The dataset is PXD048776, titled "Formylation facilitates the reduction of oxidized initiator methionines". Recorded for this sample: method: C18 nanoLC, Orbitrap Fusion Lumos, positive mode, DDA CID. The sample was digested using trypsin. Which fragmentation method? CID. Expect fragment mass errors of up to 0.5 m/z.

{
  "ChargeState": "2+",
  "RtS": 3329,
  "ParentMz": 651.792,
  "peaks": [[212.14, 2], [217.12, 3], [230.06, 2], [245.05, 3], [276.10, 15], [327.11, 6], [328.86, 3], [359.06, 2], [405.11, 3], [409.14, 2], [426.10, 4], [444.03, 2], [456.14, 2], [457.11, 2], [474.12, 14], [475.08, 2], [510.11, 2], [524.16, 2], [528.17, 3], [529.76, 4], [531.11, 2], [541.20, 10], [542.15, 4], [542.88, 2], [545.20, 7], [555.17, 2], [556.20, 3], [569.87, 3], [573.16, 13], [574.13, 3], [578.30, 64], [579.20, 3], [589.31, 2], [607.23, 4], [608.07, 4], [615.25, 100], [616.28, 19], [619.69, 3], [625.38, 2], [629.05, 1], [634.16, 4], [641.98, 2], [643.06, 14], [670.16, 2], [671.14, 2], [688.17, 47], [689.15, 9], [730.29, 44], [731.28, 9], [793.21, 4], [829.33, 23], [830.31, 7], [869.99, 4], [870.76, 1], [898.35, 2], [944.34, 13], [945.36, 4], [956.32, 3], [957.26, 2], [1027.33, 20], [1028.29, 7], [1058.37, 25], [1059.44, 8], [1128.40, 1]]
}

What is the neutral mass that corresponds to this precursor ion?
1301.569 Da, found by subtracting 1.00728 from the m/z and multiplying the difference by 2.

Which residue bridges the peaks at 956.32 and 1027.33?
Gap of 71.01 observed, consistent with residue mass 71.04 for alanine (A).

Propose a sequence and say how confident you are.
M[Oxidation]QAYFDQLDR (fairly confident, 90%) or M[Oxidation]QAYDFQLDR (doubtful, 5%)
These differ by one swap of neighbours.

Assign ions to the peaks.
- y7, 956.32
- y8, 1027.33
- y9^2, 578.30
- b2, 276.10
- b9, 1128.40
- precursor-H2O^2, 643.06
- y7 13C, 957.26
- y8 13C, 1028.29

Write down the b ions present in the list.
b2 and b9.

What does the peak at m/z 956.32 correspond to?
m/z 956.32: y7, the last 7 residues (YFDQLDR), charge 1+.

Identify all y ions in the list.
y7, y8 and y9.

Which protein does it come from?
Xylose isomerase (xylA, Q7A9X4), residues 1 to 10.